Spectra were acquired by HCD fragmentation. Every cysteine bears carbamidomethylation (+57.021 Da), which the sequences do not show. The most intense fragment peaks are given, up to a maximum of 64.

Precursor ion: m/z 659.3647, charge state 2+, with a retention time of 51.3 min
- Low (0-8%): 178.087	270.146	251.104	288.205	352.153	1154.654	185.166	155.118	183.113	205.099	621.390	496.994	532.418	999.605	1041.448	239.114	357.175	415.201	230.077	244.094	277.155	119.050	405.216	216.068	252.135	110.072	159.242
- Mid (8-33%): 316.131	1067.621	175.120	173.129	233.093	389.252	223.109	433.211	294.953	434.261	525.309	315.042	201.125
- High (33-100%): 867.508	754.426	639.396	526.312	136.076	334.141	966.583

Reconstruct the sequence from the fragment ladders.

At charge 2+, a precursor m/z of 659.3647 gives a neutral mass of 1316.715 Da.

y ladder (C-terminus first), start = water + proton (19.018):
y1 175.120: +156.102 = R
y2 288.205: +113.085 = L/I
y3 389.252: +101.047 = T
y4 526.312: +137.060 = H
y5 639.396: +113.084 = L/I
y6 754.426: +115.030 = D
y7 867.508: +113.082 = L/I
y8 966.583: +99.075 = V
y9 1067.621: +101.038 = T
y10 1154.654: +87.033 = S
Whole peptide (MH+) minus the last y ion: 163.07 = Y

The b series is read from the N-terminus and starts from a proton (1.007):
b2 251.104: +250.097 = perhaps S + Y (order unknown)
b3 352.153: +101.049 = T

Spectrum assigned to YSTVIDIHTLR (calc. 1316.709 Da). Caveat: nothing in these steps tells L from I.

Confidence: high
Peak annotations: y7 at 867.508; y6 at 754.426; y5 at 639.396; y4 at 526.312; imm. Y at 136.076; b3-H2O at 334.141; y8 at 966.583; y9 at 1067.621; y1 at 175.120; internal-TV-CO at 173.129; b2-H2O at 233.093; y3 at 389.252; a2 at 223.109; b4-H2O at 433.211; y7²⁺ at 434.261; y9-H2O²⁺ at 525.309; internal-TV at 201.125; b2 at 251.104; y2 at 288.205; b3 at 352.153; y10 at 1154.654; internal-TV-H2O at 183.113; y5-H2O at 621.390; internal-HT at 239.114; imm. H at 110.072